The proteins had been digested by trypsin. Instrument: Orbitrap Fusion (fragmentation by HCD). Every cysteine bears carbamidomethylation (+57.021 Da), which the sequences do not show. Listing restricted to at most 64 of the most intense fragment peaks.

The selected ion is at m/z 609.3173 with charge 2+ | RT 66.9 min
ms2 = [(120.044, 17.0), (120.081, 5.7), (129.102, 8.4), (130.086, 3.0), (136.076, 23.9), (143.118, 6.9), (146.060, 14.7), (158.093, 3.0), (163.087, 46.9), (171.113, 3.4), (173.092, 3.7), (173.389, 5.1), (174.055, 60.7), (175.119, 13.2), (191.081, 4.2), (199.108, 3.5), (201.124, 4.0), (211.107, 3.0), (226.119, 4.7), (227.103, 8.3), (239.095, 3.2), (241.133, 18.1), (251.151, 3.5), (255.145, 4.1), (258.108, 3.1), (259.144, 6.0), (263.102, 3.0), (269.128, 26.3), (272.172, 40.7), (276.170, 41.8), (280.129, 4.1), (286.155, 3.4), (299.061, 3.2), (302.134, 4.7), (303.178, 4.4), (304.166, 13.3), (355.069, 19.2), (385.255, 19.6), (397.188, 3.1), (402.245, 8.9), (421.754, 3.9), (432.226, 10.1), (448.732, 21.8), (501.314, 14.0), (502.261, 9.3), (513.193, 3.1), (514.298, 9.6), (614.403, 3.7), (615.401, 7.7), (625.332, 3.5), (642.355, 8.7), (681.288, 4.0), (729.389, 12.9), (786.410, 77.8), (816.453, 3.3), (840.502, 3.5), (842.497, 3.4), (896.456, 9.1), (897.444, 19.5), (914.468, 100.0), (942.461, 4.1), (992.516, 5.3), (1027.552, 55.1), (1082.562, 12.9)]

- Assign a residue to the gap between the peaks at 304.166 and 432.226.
  gap=128.060; residue=glutamine (Q); residue mass=128.059

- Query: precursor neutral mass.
  The calculation (m/z − 1.00728) × 2 returns 1216.620 Da.

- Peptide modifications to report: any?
  Yes, it carries oxidation to kynurenine on W1.

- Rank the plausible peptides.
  {"W[Trp->Kynurenin]LQGSQELPR": "90%"}

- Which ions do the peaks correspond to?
  914.468  y8
786.410  y7
1027.552  y9
163.087  a1
276.170  a2
272.172  y2
448.732  y8-H2O++
385.255  y3
897.444  y8-NH3
304.166  b2
175.119  y1
729.389  y6
432.226  b3
514.298  y4
896.456  y8-H2O
642.355  y5
255.145  y2-NH3
625.332  y5-NH3
286.155  b2-H2O
258.108  internal QE
158.093  y1-NH3

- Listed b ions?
  b2 and b3.

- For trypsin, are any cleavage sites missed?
  There are none.

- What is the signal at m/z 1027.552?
  The signal at m/z 1027.552 corresponds to y9, namely the last 9 residues (LQGSQELPR), charge 1+.

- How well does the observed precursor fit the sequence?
  Error in ppm: 0.0 (calculated m/z 609.3173).